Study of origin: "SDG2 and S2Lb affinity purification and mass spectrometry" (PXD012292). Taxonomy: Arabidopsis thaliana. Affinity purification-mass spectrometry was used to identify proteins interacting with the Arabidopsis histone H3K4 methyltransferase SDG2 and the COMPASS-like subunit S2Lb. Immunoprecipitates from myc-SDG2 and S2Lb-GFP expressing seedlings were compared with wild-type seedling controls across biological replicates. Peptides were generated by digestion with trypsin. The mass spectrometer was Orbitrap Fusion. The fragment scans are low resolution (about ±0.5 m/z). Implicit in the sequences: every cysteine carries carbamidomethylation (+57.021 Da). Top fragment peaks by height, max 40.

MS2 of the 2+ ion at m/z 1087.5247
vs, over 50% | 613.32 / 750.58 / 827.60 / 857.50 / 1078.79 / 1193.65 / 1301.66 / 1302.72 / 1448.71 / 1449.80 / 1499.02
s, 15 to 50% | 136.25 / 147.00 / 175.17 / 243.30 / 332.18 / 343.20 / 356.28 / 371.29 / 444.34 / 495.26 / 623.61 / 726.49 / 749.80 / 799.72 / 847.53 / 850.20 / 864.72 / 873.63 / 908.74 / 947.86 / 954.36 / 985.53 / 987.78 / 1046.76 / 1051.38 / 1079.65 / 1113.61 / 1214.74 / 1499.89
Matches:
- ELLEQLFSTQM[Oxidation]QSQYGQK 0.99
PTMs: oxidation on M11; Chemical formula: C94H148N24O33S; Mass error: -0.6 ppm; Bond coverage: 12 of 17; Precursor neutral mass: 2173.035 Da
Fragment annotation: 136.25 (immonium Y); 147.00 (y1); 243.30 (b2); 332.18 (y3); 356.28 (b3); 495.26 (y4); 613.32 (b5); 623.61 (y5); 726.49 (b6); 873.63 (b7); 985.53 (y8); 1078.79 (parent-H2O++); 1113.61 (y9); 1214.74 (y10); 1301.66 (y11); 1302.72 (y11 13C); 1448.71 (y12); 1449.80 (y12 13C)